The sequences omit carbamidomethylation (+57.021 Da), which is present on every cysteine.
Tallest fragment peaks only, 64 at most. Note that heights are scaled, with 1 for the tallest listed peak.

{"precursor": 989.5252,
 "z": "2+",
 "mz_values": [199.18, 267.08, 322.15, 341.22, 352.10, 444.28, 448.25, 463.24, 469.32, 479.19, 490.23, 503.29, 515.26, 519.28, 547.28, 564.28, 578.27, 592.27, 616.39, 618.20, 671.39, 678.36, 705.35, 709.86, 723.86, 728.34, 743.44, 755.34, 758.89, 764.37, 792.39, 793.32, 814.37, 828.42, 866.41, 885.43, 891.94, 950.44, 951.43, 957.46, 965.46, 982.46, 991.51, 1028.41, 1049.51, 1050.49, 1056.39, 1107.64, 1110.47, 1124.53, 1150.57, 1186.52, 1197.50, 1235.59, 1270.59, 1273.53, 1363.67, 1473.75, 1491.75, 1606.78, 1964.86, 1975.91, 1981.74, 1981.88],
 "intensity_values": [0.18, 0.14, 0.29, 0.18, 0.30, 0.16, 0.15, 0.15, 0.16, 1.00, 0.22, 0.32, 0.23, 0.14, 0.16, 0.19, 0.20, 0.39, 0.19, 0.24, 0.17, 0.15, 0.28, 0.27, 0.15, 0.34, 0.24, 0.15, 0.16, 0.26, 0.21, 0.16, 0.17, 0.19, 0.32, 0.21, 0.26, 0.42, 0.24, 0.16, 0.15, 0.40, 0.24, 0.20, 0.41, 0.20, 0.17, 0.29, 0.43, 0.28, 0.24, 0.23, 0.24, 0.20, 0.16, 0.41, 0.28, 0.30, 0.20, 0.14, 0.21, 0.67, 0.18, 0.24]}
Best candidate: LQLLFQSVVDANM[+15.9949]NTLR - 90%
Mods: oxidation on M13
Molecular formula: C86H144N24O27S
Species: Mus musculus
Neutral mass: 1977.036 Da
Order taken from the database: L1-F5, S7-V8, D10-A11, N12-M13, N14-R17
Labelled peaks: 503.29 (y_4+), 743.44 (b_6+), 764.37 (y_6+), 950.44 (y_8+), 1049.51 (y_9+), 1235.59 (y_11+), 1363.67 (y_12+), 1606.78 (y_14-NH3+)

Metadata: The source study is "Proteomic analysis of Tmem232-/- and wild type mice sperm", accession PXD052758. The sample derives from Mus musculus. Recorded for this sample: material: sperm from caudal epididymis; time: 8 weeks old; multiplexed genotypes: Tmem232 knockout and wild type. Digest: trypsin. MS used: timsTOF Pro. These are deconvoluted peaks, so an ion of higher charge, the precursor included, can appear at its 1+ m/z.